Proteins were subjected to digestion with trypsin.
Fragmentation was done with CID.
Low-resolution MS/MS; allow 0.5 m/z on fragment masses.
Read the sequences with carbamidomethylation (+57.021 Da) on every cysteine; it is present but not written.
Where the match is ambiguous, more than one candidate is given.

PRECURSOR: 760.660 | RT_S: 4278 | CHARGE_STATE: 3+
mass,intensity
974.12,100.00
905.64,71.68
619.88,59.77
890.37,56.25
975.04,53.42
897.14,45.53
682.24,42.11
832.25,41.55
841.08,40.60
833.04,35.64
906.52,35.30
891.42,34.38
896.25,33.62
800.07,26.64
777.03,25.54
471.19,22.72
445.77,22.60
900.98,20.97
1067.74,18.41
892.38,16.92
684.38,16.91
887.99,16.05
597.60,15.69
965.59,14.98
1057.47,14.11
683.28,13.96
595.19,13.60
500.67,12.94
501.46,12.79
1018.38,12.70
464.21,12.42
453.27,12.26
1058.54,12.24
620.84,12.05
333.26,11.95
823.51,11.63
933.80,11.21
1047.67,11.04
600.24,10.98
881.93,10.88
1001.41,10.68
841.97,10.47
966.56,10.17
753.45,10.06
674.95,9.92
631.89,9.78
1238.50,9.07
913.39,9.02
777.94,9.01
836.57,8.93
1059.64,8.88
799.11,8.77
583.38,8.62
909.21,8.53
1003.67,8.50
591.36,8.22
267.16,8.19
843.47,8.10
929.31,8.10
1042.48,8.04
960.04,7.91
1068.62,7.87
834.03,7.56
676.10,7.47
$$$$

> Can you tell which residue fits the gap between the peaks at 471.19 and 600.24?
Taking the difference yields 129.05, in agreement with glutamate (E), residue mass 129.04.

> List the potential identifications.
{"WFHEQANEGYQHASMMGEK": 0.99}

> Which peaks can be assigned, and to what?
m/z 333.26: y3 +GEK
m/z 464.21: y4 +M
m/z 595.19: y5 +M
m/z 682.24: y6 +S
m/z 753.45: y7 +A
m/z 890.37: y8 +H
m/z 445.77: y8++
m/z 1018.38: y9 +Q
m/z 591.36: y10++ +Y
m/z 1238.50: y11 +G
m/z 619.88: y11++
m/z 684.38: y12++ +E
m/z 777.03: y14++ +AN
m/z 841.08: y15++ +Q
m/z 905.64: y16++ +E
m/z 974.12: y17++ +H
m/z 1047.67: y18++ +F
m/z 471.19: b3 +WFH
m/z 600.24: b4 +E
m/z 913.39: b7 +QAN
m/z 1042.48: b8 +E
m/z 631.89: b10++ +GY
m/z 800.07: b13++ +QHA
m/z 843.47: b14++ +S
m/z 909.21: b15++ +M
m/z 1067.74: b18++ +MGE
m/z 453.27: b3-H2O
m/z 683.28: y6 iso1
m/z 891.42: y8 iso1

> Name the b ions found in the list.
b3, b4, b7, b8, b10, b13, b14, b15 and b18.